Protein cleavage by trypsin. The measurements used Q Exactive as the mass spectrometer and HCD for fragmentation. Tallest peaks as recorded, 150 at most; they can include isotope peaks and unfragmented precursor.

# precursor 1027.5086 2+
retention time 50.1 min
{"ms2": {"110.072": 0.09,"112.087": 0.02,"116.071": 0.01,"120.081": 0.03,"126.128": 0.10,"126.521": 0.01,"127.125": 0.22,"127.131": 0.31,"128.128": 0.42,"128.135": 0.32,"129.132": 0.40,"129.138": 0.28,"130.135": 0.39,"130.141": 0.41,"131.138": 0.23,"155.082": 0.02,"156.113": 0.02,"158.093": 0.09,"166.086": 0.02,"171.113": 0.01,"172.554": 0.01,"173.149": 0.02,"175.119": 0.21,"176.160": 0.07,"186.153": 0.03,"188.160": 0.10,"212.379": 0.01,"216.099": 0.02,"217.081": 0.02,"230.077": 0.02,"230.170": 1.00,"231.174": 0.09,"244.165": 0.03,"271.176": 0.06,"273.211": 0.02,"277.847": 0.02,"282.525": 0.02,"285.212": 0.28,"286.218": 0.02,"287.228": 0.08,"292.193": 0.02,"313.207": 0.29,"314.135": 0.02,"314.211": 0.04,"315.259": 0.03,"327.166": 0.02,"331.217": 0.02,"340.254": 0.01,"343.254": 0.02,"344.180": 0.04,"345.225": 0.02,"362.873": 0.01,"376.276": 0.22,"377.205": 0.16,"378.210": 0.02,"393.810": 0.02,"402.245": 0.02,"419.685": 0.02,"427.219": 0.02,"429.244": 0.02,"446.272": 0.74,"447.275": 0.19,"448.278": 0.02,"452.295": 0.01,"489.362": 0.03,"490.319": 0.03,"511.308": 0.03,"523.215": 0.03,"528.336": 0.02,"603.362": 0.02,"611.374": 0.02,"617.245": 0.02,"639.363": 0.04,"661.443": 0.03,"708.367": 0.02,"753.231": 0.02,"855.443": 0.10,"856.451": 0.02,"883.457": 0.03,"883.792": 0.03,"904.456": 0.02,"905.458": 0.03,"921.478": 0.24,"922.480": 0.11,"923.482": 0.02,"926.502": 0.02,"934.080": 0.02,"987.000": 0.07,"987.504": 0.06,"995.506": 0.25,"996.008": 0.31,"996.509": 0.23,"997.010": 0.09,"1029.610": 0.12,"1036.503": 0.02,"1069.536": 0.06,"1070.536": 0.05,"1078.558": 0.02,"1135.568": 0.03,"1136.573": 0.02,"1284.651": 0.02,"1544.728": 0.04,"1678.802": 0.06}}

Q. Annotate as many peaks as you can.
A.
y1	175.119
y3	345.225
y4	446.272
y6	708.367
y8	921.478
y9	1036.503
y10	1135.568
b1	377.205
y1-NH3	158.093
y2-NH3	271.176
y4-NH3	429.244
y8-NH3	904.456
b3-CH4SO	511.308
b4-CH4SO	639.363
b6-CH4SO	855.443
b8-CH4SO	1069.536
parent-CH4SO++	995.506
int. PTQ	327.166
imm(R-NH3)	112.087
imm(F)	120.081
cleaved tag	230.170
tag reporter	126.128
tag reporter	127.125
tag reporter	127.131
tag reporter	128.128
tag reporter	128.135
tag reporter	129.132
tag reporter	129.138
tag reporter	130.135
tag reporter	130.141
tag reporter	131.138
cleaved tag isotope	231.174
b1 isotope	378.210
y4 isotope	447.275
y4 2nd isotope	448.278
b6-CH4SO isotope	856.451
y8 isotope	922.480
y8 2nd isotope	923.482
parent-CH4SO++ isotope	996.008
parent-CH4SO++ 2nd isotope	996.509
parent-CH4SO++ 3rd isotope	997.010
b8-CH4SO isotope	1070.536
y10 isotope	1136.573

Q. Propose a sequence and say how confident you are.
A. [TMT6plex]-M[Oxidation]PTQSEVDNVFDTGLR
Est. probability: 0.99
Competing matches: nothing close

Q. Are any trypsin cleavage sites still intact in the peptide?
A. None.